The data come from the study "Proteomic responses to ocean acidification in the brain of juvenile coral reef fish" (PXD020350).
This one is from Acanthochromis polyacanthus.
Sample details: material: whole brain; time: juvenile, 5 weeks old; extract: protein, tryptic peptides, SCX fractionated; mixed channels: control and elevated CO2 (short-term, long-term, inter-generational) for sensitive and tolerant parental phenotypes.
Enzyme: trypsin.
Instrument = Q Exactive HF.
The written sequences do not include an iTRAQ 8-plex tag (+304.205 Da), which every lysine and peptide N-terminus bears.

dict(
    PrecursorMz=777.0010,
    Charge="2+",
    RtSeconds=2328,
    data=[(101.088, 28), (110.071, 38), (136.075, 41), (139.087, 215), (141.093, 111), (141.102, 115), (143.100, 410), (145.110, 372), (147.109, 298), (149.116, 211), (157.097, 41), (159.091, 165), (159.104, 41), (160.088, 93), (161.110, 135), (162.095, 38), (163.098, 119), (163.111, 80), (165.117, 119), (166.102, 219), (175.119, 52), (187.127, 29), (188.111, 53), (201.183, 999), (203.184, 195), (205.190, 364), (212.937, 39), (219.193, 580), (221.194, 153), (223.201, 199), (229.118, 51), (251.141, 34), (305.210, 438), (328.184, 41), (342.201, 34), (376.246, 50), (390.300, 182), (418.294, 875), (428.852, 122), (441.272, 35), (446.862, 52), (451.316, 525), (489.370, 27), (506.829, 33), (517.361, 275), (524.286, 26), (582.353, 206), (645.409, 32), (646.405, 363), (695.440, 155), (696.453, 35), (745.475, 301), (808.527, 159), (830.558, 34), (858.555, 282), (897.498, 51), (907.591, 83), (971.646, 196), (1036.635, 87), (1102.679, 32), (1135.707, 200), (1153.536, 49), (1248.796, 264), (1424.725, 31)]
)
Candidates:
#1 IVEVLLMK (near certain, 99%)
PTMs: only the fixed ones
Bonds covered: 7 of 7
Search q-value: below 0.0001
Source protein: RNA binding motif protein X-linked (A0A3Q1ELW0)
Residues: 34-41
Order taken from the database: none
Fragment annotation: tag ion (305.210) | int VEV (328.184) | int EVL (342.201) | a1 (390.300) | b1 (418.294) | int VEVL (441.272) | y1 (451.316) | a2 (489.370) | b2 (517.361) | y2 (582.353) | b3 (646.405) | y3 (695.440) | b4 (745.475) | y4 (808.527) | a5 (830.558) | b5 (858.555) | y5 (907.591) | b6 (971.646) | y6 (1036.635) | b7 (1102.679) | y7 (1135.707)